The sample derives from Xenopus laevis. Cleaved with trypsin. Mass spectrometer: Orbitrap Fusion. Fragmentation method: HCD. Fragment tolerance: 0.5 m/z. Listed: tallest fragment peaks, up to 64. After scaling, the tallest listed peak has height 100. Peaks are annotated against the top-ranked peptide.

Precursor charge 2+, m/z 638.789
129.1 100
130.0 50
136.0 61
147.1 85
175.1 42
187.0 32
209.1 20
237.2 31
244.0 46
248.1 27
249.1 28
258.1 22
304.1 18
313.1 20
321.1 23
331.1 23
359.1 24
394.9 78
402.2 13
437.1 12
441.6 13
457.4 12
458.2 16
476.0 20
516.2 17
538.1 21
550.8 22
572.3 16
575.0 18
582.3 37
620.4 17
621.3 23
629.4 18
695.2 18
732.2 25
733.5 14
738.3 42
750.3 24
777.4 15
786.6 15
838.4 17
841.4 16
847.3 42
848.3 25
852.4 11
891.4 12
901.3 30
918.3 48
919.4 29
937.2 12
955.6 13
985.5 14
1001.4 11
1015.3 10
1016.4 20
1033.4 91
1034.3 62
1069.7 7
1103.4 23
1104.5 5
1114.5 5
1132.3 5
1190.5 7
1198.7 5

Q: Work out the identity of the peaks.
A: 147.1 y1 +K; 248.1 y2 +T; 394.9 y3 +F; 732.2 y6 +SSY; 847.3 y7 +D; 918.3 y8 +A; 1033.4 y9 +D; 1132.3 y10 +V; 244.0 b3 +SGV; 359.1 b4 +D; 129.1 y1-H2O; 901.3 y8-NH3; 1114.5 y10-H2O; 331.1 a4; 402.2 a5; 136.0 Y immonium; 848.3 y7 isotope; 919.4 y8 isotope; 1034.3 y9 isotope

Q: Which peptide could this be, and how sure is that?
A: SGVDADSSYFTK
Probability correct: 99%